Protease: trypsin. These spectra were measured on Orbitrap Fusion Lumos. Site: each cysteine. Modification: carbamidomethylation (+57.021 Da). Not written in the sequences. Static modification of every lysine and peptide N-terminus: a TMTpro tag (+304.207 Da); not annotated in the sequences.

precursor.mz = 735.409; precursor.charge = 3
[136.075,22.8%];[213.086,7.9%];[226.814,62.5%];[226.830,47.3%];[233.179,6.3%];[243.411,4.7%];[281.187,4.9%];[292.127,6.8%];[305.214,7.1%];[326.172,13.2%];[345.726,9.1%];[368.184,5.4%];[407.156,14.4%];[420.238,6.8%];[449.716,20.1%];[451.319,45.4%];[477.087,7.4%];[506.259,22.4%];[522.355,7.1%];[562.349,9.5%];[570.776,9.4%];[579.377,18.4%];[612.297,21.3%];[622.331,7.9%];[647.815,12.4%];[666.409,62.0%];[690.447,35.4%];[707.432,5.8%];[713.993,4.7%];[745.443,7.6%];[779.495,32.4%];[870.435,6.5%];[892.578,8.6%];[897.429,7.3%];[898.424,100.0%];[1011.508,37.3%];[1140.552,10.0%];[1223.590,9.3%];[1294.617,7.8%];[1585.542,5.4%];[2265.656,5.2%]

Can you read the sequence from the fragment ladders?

Precursor neutral mass is 2203.205 Da (m/z 735.409, charge state 3+).

Take water plus a proton (19.018) as the start and read the y series from the C-terminus:
y1 451.319: +432.301 = K(+304.21)
y2 579.377: +128.058 = Q
y3 666.409: +87.032 = S
y4 779.495: +113.086 = L/I
y5 892.578: +113.083 = L/I
From the last y ion to the intact peptide (MH+): 1311.63 = an unread stretch

b ions, from the N-terminus, starting at a proton (1.007):
b1 420.238: +419.231 = D with the terminal +304.21
b? 898.424: +478.186 = an unread stretch
b? 1011.508: +113.084 = L/I
b? 1140.552: +129.044 = E

From b 1140.552, y 892.578 and the neutral mass: 172.09 = maybe A + T; order not shown

Partial sequence: D[478.186]LE[172.09]LLSQK. L is written for L/I.

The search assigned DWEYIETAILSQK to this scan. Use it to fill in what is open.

The gap of 478.186 is WEY, calculated 478.185.
The gap of 172.09 is TA, calculated 172.085.
Calculated mass 2203.202 Da; observed 2203.205 Da.

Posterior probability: 0.99
Annotated peaks: 451.319 -> y1 | 579.377 -> y2 | 666.409 -> y3 | 779.495 -> y4 | 892.578 -> y5 | 420.238 -> b1 | 898.424 -> b4 | 1011.508 -> b5 | 1140.552 -> b6 | 562.349 -> y2-17 | 1223.590 -> b7-18 | 1294.617 -> b8-18 | 870.435 -> a4 | 136.075 -> Imm-Y | 305.214 -> intact tag